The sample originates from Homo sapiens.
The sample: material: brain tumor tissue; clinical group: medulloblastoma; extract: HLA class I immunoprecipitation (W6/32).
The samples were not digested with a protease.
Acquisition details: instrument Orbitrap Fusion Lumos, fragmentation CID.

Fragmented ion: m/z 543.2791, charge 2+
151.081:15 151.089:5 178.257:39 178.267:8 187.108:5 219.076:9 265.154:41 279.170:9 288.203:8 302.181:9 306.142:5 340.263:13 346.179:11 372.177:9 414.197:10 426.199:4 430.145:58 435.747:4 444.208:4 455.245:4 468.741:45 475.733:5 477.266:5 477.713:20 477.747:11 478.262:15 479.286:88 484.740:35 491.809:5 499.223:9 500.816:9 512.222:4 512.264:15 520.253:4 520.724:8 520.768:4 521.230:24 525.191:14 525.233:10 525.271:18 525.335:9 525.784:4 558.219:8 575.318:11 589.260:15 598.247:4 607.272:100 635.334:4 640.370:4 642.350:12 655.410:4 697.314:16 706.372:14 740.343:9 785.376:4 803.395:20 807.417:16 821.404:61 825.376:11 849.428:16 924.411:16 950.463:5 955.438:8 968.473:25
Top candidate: EAATAYTIFV (confidence 0.90)
Formula: C51H76N10O16
Calculated mass: 1084.5441 Da
Precursor error: -0.4 ppm
Intensity explained: 39%
Bond coverage: 4 of 9
Protein: Stabilin-1 (STAB1, Q9NY15)
Position in protein: 1158-1167
Order not fixed by the main ion series: E1-A5, T7-I8
Assignments: y2 265.154 | b5-H2O 426.199 | b5 444.208 | y4 479.286 | YTIF internal 525.271 | b6-H2O 589.260 | b6 607.272 | y5 642.350 | b8-H2O 803.395 | b8 821.404 | b9-H2O 950.463 | b9 968.473